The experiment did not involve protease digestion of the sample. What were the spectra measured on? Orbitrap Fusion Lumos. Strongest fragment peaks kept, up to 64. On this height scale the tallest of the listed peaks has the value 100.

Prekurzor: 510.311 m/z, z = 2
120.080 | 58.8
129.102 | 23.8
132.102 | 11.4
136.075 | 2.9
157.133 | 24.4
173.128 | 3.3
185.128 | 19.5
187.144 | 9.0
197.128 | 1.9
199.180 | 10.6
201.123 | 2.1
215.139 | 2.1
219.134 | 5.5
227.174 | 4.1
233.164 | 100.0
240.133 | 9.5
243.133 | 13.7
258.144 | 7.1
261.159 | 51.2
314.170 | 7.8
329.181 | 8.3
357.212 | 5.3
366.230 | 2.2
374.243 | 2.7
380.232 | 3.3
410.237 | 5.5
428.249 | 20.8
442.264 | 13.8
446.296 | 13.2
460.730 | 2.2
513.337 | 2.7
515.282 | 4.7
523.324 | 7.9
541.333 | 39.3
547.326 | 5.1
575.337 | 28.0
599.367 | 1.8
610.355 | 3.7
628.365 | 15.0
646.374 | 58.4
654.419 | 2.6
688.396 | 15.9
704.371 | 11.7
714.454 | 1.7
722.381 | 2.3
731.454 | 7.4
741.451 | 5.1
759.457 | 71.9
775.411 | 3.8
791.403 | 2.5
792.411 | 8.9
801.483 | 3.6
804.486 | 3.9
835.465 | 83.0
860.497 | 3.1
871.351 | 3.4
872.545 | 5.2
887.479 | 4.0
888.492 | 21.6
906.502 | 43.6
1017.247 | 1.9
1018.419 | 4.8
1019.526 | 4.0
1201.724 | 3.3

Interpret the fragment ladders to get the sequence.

The precursor at m/z 510.311, charge 2+, has a neutral mass of 1018.607 Da.

We read the y series from the C-terminus, starting from water plus a proton (19.018):
y1 132.102: +113.084 = L/I
y2 219.134: +87.032 = S
y4 446.296: +227.162 = a gap that fits K + V (order open)
y5 575.337: +129.041 = E
y6 646.374: +71.037 = A
y7 759.457: +113.083 = L/I
y8 872.545: +113.088 = L/I
Interval from the last y ion to the full peptide (MH+): 147.07 = F

We read the b series from the N-terminus, starting from a proton (1.007):
b2 261.159: +260.152 = a gap that fits F + L/I (order open)
b3 374.243: +113.084 = L/I
b? 801.483: +427.240 = an unresolved gap
From the last b ion to the whole peptide (MH+ - H2O): 200.12 = a gap that fits L/I + S, or T + V (order open)

Sequence with mass gaps: FLLAE<gap 227.162>SL. Leu and Ile weigh the same, so both are written L.

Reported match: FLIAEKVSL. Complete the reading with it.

227.162 = KV (calculated 227.163)
Total: 1018.606 Da calculated, 1018.607 Da from the precursor.

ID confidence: 98%
Fragment matches:
y1 132.102
y2 219.134
y4 446.296
y5 575.337
y6 646.374
y7 759.457
y7++ 380.232
y8 872.545
b2 261.159
b3 374.243
b7 801.483
y2-H2O 201.123
y4-NH3++ 215.139
y6-H2O 628.365
y7-H2O 741.451
a2 233.164
int IA-CO 157.133
int IA 185.128
int LI-CO 199.180
int LI 227.174
int EK-H2O 240.133
int EK 258.144
int IAE 314.170
int AEK 329.181
int EKV 357.212
int AEKV 428.249
int IAEK 442.264
immonium F 120.080